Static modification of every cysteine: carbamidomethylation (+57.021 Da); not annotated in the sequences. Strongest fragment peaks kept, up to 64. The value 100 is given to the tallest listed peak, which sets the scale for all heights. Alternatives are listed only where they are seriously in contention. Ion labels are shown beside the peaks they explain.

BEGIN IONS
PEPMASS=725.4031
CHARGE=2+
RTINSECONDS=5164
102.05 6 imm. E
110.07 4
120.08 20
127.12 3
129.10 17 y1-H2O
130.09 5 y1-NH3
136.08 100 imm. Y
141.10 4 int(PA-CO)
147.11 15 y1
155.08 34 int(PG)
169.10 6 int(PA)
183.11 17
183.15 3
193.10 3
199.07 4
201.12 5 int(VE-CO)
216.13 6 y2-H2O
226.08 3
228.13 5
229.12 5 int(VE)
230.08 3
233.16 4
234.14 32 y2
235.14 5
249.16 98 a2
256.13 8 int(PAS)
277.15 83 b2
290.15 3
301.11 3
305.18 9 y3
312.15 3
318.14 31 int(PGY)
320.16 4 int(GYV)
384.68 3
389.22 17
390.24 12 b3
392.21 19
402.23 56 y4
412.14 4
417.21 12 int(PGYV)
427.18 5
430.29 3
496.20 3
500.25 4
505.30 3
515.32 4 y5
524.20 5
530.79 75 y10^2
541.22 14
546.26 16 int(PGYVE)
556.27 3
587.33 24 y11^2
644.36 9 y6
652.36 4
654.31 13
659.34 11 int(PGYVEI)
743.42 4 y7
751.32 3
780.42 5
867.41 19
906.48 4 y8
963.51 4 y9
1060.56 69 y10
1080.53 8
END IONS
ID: IYLPGYVEIPASK (99%)
Elemental formula: C70H108N14O19
Calculated monoisotopic mass: 1448.7915 Da
Mass error: +0.1 ppm
Bonds covered: 11 of 12
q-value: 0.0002
Neutral mass: 1448.792 Da

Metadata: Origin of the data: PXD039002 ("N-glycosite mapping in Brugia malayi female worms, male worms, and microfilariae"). Sample source (organism): Brugia malayi. The sample: material: whole worms; time: adult female; treatment: PNGase F deglycosylation in 18O water; extract: total tryptic peptides (no enrichment). The digest was prepared with trypsin. The spectra come from Q Exactive, and fragmentation was by HCD.